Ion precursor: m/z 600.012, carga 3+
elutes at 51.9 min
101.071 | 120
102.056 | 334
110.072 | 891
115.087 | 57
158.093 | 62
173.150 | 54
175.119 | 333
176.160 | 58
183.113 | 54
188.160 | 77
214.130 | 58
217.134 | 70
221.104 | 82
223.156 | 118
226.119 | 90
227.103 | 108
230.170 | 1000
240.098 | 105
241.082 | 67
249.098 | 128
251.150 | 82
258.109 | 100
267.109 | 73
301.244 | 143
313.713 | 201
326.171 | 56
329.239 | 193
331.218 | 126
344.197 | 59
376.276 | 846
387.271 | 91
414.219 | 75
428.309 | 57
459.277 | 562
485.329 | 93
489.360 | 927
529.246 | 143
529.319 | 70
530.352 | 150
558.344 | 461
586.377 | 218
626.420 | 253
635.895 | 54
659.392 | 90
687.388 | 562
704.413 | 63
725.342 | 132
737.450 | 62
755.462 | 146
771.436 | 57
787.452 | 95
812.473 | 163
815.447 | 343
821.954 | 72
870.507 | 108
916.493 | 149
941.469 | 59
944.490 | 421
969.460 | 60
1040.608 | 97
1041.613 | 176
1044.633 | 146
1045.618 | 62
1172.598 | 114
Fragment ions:
y1 +K(+229.16)	376.276
y2 +L	489.360
y3 +H	626.420
y3++	313.713
y4 +E	755.462
b1 +(+229.16)-T	331.218
b2 +Q	459.277
b3 +V	558.344
b4 +E	687.388
b5 +Q	815.447
b6 +E	944.490
b8 +VE	1172.598
y4-H2O	737.450
a3	530.352
a4	659.392
a5	787.452
a6	916.493
internal HL-CO	223.156
internal EQ-H2O	240.098
internal EH-H2O	249.098
internal HL	251.150
internal EQ	258.109
internal EH	267.109
imm(Q)	101.071
imm(E)	102.056
imm(H)	110.072
tag ion	230.170
Proposed sequence: (+229.16)-TQVEQEVEHLK(+229.16), 99%
Chemical formula: C73[13C]8H134N18[15N]2O25; Intensity explained: 70%; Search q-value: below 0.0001; From protein: Optineurin (Optn, Q8K3K8); Measured neutral mass: 1797.014 Da; Order not fixed by the main ion series: none

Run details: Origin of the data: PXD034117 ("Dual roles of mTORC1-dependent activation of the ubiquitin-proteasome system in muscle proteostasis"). The sample was obtained from Mus musculus. The sample was digested using trypsin. Mass spectrometer: Q Exactive HF.